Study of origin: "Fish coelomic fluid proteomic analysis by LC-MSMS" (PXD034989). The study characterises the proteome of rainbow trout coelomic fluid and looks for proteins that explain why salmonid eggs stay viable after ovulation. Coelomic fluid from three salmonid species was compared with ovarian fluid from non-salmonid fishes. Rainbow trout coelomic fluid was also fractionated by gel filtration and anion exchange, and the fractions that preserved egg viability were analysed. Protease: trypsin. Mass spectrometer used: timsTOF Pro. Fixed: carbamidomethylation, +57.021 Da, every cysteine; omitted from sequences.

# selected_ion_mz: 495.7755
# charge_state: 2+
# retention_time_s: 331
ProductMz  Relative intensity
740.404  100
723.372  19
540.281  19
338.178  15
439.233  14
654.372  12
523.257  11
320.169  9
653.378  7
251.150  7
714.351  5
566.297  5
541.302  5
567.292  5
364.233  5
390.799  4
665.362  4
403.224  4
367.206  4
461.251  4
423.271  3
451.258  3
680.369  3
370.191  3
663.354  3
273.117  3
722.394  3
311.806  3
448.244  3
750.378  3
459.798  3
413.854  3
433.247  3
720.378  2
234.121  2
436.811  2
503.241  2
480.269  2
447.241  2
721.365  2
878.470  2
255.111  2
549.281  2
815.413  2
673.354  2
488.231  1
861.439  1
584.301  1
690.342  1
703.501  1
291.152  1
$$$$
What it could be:
1) LHSIHLDR 0.99
Elemental formula: C43H71N15O12; Error: -4.3 ppm; Share of listed intensity explained: 69%; Bonds covered: 5 of 7; Observed mass: 989.536 Da; Stretches of unproven order: L6-R8
Annotated peaks: b2+ (251.15); y2-NH3+ (273.12); b3-H2O+ (320.17); b3+ (338.18); int(IHL) (364.23); y3+ (403.22); a4+ (423.27); b4-H2O+ (433.25); y7++ (439.23); b4+ (451.26); y4-NH3+ (523.26); y4+ (540.28); y5+ (653.38); y6-H2O+ (722.39); y6-NH3+ (723.37); y6+ (740.40)